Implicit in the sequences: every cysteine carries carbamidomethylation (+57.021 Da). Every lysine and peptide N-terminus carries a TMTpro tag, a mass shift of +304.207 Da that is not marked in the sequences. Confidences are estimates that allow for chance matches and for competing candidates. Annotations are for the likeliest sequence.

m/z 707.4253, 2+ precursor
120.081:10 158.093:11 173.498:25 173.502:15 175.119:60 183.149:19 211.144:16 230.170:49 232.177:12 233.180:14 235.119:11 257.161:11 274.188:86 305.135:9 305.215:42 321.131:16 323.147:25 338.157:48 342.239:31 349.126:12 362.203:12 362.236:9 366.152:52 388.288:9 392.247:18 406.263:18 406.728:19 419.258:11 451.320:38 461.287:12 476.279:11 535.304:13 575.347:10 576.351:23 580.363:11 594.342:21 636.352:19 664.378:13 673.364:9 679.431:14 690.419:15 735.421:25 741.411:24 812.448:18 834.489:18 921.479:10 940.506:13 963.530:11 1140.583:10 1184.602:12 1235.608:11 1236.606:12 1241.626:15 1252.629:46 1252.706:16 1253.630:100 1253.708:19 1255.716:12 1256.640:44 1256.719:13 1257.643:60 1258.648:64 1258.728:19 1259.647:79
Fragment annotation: 451.320 y1 +K | 580.363 y2 +E | 679.431 y3 +V | 406.263 b1 +T | 535.304 b2 +E | 636.352 b3 +T | 735.421 b4 +V | 834.489 b5 +V | 963.530 b6 +E | 305.215 whole tag
Proposed peptide: TETVVEK
Conf.: fairly high, 90%
Modified residues: only the fixed ones; Elemental formula: C50[13C]14H110N10[15N]4O20; Monoisotopic mass: 1412.8372 Da; Precursor mass error: -0.8 ppm; Explained intensity: 14%; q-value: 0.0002; Neutral mass: 1412.836 Da
Looks chimeric with: STTFAQAEVR (2+), giving 175.119 y1 | 274.188 y2 | 594.342 b3 | 673.364 y6 | 741.411 b4 | 812.448 b5 | 921.479 y8 | 940.506 b6 | 1140.583 b8

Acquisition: This sample is of Rattus norvegicus origin. The sample: material: whole brain. The protein sample was treated with trypsin for digestion. Instrument: Orbitrap Fusion, HCD.